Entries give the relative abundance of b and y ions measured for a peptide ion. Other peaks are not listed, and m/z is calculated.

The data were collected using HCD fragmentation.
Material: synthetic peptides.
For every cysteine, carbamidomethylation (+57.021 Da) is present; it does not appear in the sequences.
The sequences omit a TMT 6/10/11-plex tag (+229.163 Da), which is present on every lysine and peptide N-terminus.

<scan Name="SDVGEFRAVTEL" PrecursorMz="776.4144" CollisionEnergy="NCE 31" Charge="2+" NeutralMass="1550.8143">
<mz>261.14 317.20 362.19 432.23 510.77 511.27 531.30 532.30 546.29 588.32 595.82 646.35 710.87 717.36 835.47 864.43 1021.53 1120.60 1235.63</mz>
<RelativeIntensity>20 150 90 999 320 120 200 80 70 80 230 180 809 769 589 100 190 579 120</RelativeIntensity>
<ann>"y(2)" "b(1)" "y(3)" "b(2)" "b(7)++" "y(9)++" "b(3)" "y(5)" "b(8)++" "b(4)" "b(9)++" "b(10)++" "b(11)++" "b(5)" "y(7)" "b(6)" "y(9)" "y(10)" "y(11)"</ann>
</scan>

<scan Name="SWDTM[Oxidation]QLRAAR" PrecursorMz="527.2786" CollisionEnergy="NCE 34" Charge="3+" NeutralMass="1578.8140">
<mz>175.12 246.16 293.69 317.20 357.72 481.76 503.28 618.31 632.32 703.36 719.36</mz>
<RelativeIntensity>431 45 45 272 114 999 68 840 45 91 136</RelativeIntensity>
<ann>"y(1)" "y(2)" "y(5)++" "b(1)" "y(6)++" "y(8)++" "b(2)" "b(3)" "b(8)++" "b(10)++" "b(4)"</ann>
</scan>

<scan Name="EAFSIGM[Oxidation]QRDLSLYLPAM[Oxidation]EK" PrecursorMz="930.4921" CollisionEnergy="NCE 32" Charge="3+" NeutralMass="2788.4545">
<mz>359.21 376.28 410.73 430.25 505.32 577.32 664.35 690.84 777.43 820.44 847.44 928.97 985.52</mz>
<RelativeIntensity>500 666 500 333 166 333 166 333 166 999 333 666 666</RelativeIntensity>
<ann>"b(1)" "y(1)" "y(5)++" "b(2)" "y(2)" "b(3)" "b(4)" "b(10)++" "b(5)" "y(5)" "b(13)++" "b(14)++" "b(15)++"</ann>
</scan>

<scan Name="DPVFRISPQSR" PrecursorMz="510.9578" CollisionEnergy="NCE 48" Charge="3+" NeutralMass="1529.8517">
<mz>175.12 244.13 262.15 344.19 345.20 390.21 422.24 422.75 442.25 479.29 487.26 495.78 522.81 541.32 545.31 574.29 593.84 687.38 688.39</mz>
<RelativeIntensity>360 50 140 70 999 50 20 170 350 20 240 30 80 290 20 200 180 160 100</RelativeIntensity>
<ann>"y(1)" "y(4)++" "y(2)" "y(6)++" "b(1)" "y(3)" "y(7)++" "b(5)++" "b(2)" "b(6)++" "y(4)" "y(8)++" "b(7)++" "b(3)" "y(9)++" "y(5)" "y(10)++" "y(6)" "b(4)"</ann>
</scan>

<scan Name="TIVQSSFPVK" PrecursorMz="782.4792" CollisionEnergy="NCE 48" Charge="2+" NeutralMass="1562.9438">
<mz>331.22 376.28 444.30 475.34 543.37 572.40 671.43 719.47 758.46 845.49 893.53 992.56</mz>
<RelativeIntensity>999 509 649 60 370 490 220 70 120 80 40 20</RelativeIntensity>
<ann>"b(1)" "y(1)" "b(2)" "y(2)" "b(3)" "y(3)" "b(4)" "y(4)" "b(5)" "b(6)" "y(6)" "b(7)"</ann>
</scan>